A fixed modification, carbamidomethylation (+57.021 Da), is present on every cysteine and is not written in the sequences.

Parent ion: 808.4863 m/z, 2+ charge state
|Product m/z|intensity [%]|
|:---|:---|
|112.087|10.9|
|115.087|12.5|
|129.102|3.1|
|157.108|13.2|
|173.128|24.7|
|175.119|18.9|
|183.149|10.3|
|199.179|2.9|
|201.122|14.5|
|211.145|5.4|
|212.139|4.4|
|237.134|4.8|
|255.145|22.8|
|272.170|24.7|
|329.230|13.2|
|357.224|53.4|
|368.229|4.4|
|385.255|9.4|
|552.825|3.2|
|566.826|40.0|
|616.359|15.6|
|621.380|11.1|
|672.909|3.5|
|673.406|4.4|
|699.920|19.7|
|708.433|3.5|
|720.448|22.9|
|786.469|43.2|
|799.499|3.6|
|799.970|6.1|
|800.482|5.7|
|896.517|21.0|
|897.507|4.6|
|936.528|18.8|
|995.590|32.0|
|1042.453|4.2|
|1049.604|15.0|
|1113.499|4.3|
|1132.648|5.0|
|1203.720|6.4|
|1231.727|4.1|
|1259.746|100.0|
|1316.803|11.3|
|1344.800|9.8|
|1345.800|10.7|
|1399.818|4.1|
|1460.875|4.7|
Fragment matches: y1 (175.119), y2 (272.170), y3 (385.255), y5 (621.380), y6 (720.448), y8 (936.528), y9 (1049.604), y11 (1259.746), y12++ (708.433), b2 (201.122), b3 (357.224), b8 (896.517), b9 (995.590), b10 (1132.648), b10++ (566.826), b11 (1231.727), b11++ (616.359), b12 (1344.800), b12++ (672.909), y1-H2O (157.108), y2-NH3 (255.145), y3-NH3 (368.229), y12-NH3++ (699.920), a2 (173.128), a3 (329.230), a11 (1203.720), a12 (1316.803), precursor-NH3++ (799.970), int(PI-CO) (183.149), int(PI) (211.145), int(VH) (237.134), Imm-R-NH3 (112.087), b12++ isotope (673.406), b12 isotope (1345.800)
Hits:
#1 TVRPILSEVHVLPR, secure, 99%
Modifications: none
Chemical formula: C73H126N22O19
Monoisotopic mass: 1614.9570 Da
Matched intensity: 85%
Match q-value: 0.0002
Source protein: Polyribonucleotide nucleotidyltransferase (pnp, A0A1I7NTK7)
Precursor neutral mass: 1614.958 Da

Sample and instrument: Biological source: Hyphomicrobium sp. MC8b. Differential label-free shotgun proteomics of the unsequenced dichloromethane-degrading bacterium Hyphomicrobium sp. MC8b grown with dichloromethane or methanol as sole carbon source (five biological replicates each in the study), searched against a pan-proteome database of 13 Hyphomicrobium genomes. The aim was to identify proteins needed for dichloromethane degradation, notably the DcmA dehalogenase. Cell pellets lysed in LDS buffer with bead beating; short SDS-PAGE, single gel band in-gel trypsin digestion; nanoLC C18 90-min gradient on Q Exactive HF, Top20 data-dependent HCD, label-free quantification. Sample conditions: strain: MC8b; material: cells; medium: mineral minimal medium; time: exponential phase; genome: PRJEB40967. Protease: trypsin. The mass spectrometer used for acquisition was Q Exactive HF.